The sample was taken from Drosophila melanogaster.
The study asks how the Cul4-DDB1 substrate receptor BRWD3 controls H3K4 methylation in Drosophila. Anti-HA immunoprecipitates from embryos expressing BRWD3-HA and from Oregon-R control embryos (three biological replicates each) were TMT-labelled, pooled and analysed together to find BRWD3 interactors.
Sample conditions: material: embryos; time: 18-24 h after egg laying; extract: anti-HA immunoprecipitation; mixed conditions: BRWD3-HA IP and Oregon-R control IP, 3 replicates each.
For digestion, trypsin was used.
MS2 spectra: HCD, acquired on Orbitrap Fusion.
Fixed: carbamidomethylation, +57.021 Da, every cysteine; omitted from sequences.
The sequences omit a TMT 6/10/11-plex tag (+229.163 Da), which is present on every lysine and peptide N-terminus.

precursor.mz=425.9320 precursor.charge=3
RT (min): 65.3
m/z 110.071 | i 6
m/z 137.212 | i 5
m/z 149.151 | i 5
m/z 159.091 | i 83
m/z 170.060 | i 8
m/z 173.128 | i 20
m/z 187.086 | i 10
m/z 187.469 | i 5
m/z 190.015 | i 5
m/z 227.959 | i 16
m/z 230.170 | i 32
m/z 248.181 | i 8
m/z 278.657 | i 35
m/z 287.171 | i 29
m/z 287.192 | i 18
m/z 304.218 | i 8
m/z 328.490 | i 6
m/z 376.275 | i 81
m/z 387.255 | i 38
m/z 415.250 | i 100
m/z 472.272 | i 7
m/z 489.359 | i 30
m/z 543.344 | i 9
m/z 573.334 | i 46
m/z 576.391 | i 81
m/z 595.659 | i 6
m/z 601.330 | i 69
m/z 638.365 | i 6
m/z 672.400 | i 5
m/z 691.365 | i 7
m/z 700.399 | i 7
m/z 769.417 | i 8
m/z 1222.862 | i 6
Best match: GQWVSLK
Confidence in the match: confident, 99%
Elemental formula: C54[13C]8H100N12[15N]2O14; Calculated mass: 1274.7753 Da; Matched intensity: 74%; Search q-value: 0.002; Source protein: Large ribosomal subunit protein eL21 (RpL21, Q9V9M7); Taxon: Drosophila melanogaster; Observed mass: 1274.774 Da
Assignments: 376.275 y1 | 489.359 y2 | 576.391 y3 | 287.192 b1 | 415.250 b2 | 601.330 b3 | 700.399 b4 | 769.417 b5-H2O | 387.255 a2 | 573.334 a3 | 672.400 a4 | 159.091 immonium W | 230.170 whole tag